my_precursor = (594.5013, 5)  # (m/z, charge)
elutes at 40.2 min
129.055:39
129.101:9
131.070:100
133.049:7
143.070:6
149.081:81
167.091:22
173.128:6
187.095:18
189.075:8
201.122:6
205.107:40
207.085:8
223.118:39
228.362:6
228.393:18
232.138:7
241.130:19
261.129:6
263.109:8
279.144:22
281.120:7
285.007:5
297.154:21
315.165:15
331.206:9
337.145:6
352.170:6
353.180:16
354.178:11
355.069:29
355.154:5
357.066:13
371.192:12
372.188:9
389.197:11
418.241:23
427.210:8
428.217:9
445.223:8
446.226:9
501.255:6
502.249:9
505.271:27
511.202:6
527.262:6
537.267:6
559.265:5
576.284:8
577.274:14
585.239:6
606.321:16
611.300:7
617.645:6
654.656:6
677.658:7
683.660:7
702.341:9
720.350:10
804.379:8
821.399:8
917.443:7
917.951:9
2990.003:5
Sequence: LSADKLSSNHYKYPASAQSVTNTSSVGR - high, 90%
PTMs: none | Formula: C126H202N38O45 | Calculated monoisotopic mass: 2967.4686 Da | Error: +0.5 ppm | Source protein: Isoform 2 of Actin filament-associated protein 1 (AFAP1, Q8N556-2) | Residues: 559-586 | Organism: Homo sapiens
Peak assignments: {"a2+": 173.128, "b2+": 201.122, "y2+": 232.138, "y3+": 331.206, "y7-NH3++": 352.170, "y4+": 418.241, "y5+": 505.271, "b10++": 527.262, "y6+": 606.321, "b18+++": 654.656, "b19+++": 683.660, "y7-H2O+": 702.341, "y7+": 720.350, "y8-NH3+": 804.379, "y8+": 821.399, "b17++": 917.443, "b17++ isotope": 917.951}

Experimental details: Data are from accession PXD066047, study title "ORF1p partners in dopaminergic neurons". Species listed for the study: Homo sapiens and Mus musculus. Conditions of this sample: material: differentiated dopaminergic neurons. Cleavage enzyme: trypsin. The instrument was Orbitrap Exploris 480, and the fragmentation method was HCD.